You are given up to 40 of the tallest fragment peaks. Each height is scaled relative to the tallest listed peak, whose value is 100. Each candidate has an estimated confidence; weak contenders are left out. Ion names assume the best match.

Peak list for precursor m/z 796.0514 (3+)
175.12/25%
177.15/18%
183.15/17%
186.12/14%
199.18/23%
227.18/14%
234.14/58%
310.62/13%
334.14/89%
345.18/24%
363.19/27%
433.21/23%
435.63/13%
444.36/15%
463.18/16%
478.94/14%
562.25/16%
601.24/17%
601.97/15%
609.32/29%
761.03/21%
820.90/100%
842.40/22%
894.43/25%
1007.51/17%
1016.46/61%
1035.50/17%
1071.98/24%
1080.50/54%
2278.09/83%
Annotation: 175.12 y1, 601.24 y4, 842.40 y7, 820.90 y15²⁺, 894.43 y16²⁺, 1016.46 y18²⁺, 1080.50 y19²⁺, 227.18 b2, 1071.98 y19-NH3²⁺, 199.18 a2
ID: LLQDEFPGIPSPLDAAVEC[Carbamidomethyl]HR with a sodium ion in place of a proton (+21.982 Da); the site is not settled 40%
Measured neutral mass: 2385.132 Da

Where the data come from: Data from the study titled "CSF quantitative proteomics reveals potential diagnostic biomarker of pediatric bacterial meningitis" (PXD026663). The sample was taken from Homo sapiens. Recorded for this sample: material: cerebrospinal fluid. The protein sample was treated with trypsin for digestion. Acquisition instrument: Q Exactive. Charge deconvolution was applied to those fragments whose charge was readable.